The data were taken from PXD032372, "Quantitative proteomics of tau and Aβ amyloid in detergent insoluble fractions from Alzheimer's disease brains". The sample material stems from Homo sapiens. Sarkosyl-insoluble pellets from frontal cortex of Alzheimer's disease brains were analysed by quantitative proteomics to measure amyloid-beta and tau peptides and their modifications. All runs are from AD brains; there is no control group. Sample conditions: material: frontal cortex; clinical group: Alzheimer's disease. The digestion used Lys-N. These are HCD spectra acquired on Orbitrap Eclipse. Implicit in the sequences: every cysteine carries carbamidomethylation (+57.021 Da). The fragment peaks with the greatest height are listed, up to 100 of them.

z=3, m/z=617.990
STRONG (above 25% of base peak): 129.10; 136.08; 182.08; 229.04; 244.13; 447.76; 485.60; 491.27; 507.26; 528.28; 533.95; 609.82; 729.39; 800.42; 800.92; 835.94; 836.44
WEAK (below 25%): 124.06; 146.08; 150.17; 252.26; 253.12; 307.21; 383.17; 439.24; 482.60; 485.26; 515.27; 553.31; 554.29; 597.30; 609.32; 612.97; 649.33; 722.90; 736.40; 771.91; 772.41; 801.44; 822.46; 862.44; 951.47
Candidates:
1. KAGLPRRDPAGHSQAGAY (confidence 0.90)
Modified residues: none
Theoretical neutral mass: 1850.9500 Da
Intensity explained: 29%
Bonds covered: 6 of 17
Identified fragments: y1 182.08, b17^2 M+1 836.44, b16^2 M+1 800.92, b16^2 800.42, b8^2 447.76, Y immonium 136.08, b17^2 835.94, y17^2 862.44, b15^2 771.91, b14^2 736.40, y2 253.12